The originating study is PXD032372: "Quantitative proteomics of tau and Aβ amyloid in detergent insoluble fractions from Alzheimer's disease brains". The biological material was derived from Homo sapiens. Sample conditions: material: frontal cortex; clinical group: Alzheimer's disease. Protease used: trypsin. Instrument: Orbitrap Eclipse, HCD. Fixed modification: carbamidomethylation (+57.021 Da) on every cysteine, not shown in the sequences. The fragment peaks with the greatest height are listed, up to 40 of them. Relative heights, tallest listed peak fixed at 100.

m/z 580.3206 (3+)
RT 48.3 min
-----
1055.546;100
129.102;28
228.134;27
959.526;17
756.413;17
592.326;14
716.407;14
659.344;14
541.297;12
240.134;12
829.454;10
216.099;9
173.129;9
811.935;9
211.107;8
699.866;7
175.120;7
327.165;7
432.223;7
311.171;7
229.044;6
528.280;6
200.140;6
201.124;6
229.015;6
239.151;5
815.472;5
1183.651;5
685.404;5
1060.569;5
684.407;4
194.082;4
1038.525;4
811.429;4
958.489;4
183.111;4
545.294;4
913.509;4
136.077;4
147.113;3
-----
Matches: {"VQLSQKPEGINLQER": "99%"}
Modifications: none; Formula: C74H127N23O25; Precursor error: +1.5 ppm; Explained intensity: 67%; Backbone bonds with an ion: 10 of 14; Organism: Homo sapiens; Precursor neutral mass: 1737.940 Da; Cleavage: one end was not made by the enzyme; Order taken from the database: V1-Q2, S4-Q5, G9-I10, Q13-E14
Annotated peaks:
* 173.129 = int LS-CO
* 175.120 = y1
* 183.111 = int LS-H2O
* 200.140 = a2
* 201.124 = int LS
* 211.107 = b2-NH3
* 216.099 = int SQ
* 228.134 = b2
* 432.223 = y3
* 528.280 = y9²⁺
* 545.294 = y4
* 592.326 = y10²⁺
* 659.344 = y5
* 684.407 = b6
* 699.866 = y12²⁺
* 756.413 = y13²⁺
* 811.429 = y7-H2O
* 811.935 = y14-NH3²⁺
* 829.454 = y7
* 958.489 = y8
* 1038.525 = y9-NH3
* 1055.546 = y9
* 1183.651 = y10